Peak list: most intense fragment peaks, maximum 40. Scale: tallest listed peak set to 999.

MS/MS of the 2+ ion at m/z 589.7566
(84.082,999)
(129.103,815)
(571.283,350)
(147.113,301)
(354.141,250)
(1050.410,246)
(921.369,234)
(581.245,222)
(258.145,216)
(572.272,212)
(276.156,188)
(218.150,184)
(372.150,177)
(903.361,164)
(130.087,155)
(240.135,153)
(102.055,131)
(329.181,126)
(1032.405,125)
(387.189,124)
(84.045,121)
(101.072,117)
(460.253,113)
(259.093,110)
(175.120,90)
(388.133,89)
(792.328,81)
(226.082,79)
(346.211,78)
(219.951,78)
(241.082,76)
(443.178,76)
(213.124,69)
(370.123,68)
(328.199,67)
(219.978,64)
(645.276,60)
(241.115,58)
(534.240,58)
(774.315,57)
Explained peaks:
mz,ion
147.113,y1+
276.156,y2+
534.240,y4+
792.328,y6+
921.369,y7+
1050.410,y8+
258.145,b2+
387.189,b3+
645.276,b5+
774.315,b6+
903.361,b7+
1032.405,b8+
129.103,y1-H2O+
130.087,y1-NH3+
240.135,b2-H2O+
443.178,b7-H2O++
581.245,precursor-NH3++
370.123,EEE-H2O internal
388.133,EEE internal
84.045,Imm-E-H2O
84.082,Imm-K-NH3
102.055,Imm-E
Proposed peptide: KEEEEEEEK
Confidence: 99%
Modifications: none
Chemical formula: C47H75N11O24
Mass error: +0.0 ppm
Matched intensity: 67%
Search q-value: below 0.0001
Order taken from the database: none

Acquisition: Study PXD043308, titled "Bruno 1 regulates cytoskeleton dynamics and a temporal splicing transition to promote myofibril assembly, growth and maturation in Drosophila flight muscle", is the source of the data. Taxon: Drosophila melanogaster. Experimental condition: material: flight muscle. Enzyme used for proteolysis: trypsin. Fragment spectra were generated by HCD and measured on Q Exactive HF.